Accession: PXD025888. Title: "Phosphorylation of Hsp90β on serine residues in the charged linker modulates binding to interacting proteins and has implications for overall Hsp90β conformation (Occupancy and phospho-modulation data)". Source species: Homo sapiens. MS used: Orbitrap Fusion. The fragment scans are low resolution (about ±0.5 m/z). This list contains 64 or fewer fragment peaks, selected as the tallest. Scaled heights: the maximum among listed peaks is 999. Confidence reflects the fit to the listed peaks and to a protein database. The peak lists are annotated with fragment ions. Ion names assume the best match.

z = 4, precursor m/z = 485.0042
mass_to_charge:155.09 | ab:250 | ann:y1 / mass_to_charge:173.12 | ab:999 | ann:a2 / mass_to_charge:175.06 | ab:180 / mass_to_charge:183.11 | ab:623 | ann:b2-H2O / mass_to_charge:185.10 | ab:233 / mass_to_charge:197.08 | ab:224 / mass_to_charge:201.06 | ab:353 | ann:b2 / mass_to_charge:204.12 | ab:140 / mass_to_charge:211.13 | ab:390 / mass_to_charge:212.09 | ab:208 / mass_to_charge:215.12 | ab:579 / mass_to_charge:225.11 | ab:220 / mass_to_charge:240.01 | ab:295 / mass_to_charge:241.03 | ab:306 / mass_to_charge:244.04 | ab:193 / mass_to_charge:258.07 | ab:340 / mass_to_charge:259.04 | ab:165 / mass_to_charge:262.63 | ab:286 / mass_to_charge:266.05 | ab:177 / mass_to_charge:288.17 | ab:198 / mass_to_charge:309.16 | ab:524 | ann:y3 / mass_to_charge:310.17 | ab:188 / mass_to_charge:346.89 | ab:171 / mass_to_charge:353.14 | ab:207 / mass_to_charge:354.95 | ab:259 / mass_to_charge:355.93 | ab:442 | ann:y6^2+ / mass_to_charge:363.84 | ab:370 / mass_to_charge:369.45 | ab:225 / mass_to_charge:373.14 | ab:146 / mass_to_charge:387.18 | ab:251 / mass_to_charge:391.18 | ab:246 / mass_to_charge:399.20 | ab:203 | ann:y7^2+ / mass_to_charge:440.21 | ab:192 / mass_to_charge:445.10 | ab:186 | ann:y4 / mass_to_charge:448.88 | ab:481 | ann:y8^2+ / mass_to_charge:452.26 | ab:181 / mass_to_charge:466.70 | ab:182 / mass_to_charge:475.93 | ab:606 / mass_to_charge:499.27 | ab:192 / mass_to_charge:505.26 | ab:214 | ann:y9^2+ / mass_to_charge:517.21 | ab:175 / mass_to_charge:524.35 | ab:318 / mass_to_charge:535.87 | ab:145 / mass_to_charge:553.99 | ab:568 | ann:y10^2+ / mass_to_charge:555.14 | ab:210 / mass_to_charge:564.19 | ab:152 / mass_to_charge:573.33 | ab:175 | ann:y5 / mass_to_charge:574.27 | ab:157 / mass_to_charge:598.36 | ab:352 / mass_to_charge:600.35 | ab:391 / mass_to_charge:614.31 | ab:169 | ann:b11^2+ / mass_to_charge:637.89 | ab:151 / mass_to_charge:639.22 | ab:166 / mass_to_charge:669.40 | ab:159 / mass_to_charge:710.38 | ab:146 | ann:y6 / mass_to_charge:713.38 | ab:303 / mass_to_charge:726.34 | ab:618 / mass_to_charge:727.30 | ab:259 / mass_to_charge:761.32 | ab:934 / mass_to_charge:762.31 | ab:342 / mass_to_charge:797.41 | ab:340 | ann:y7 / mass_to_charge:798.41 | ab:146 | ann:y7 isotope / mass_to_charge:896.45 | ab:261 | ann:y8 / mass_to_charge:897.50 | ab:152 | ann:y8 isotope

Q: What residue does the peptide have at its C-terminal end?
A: Lysine, symbol K.

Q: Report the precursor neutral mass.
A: By the relation M = (m/z − 1.00728) × 4, M is 1935.988 Da.

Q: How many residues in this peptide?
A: 17 residues long.

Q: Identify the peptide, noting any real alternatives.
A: SLEEDQEPIVSHQK(+8)PGK(+8) (high)

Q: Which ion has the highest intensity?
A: Peak m/z 173.12 -> a2: the first 2 residues (SL), charge 1+, minus CO.

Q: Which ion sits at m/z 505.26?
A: The peak at m/z 505.26 is y9^2+: the last 9 residues (IVSHQKPGK), charge 2+.

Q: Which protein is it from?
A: Elongin-A (ELOA, Q14241), residues 196 to 212.